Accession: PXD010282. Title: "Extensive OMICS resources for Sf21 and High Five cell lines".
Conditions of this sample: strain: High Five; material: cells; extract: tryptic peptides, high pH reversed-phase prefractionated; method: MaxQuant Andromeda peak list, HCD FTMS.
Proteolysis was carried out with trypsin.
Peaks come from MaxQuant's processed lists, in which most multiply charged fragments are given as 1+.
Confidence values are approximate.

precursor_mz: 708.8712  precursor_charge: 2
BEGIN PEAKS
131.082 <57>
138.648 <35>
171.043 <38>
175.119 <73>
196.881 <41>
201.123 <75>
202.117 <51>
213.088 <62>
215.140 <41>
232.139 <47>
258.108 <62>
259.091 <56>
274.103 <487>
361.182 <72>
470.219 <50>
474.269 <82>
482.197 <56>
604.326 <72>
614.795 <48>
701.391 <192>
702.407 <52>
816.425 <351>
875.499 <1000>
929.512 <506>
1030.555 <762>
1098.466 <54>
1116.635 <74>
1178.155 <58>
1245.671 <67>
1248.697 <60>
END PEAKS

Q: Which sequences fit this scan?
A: SADLTLDNILEGR [very strong]

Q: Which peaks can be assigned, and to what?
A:
1030.56 → y9
929.51 → y8
274.10 → b3
816.43 → y7
701.39 → y6
474.27 → y4
175.12 → y1
361.18 → y3
131.08 → a2
470.22 → b5-18
232.14 → y2
215.14 → internal-LT

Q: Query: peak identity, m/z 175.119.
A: The identity of the m/z 175.119 peak is y1: the last residue (R), charge 1+.

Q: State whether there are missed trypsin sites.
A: Missed cleavages: none.

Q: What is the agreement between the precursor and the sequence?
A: The deviation from the calculated m/z of 708.8701 is +1.6 ppm.

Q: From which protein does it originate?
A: E3 ubiquitin-protein ligase AMFR-like (LOC126910852, A0A9R0DP57, Spodoptera frugiperda), residues 464 to 476 (not unique: other genes encoding it, 1).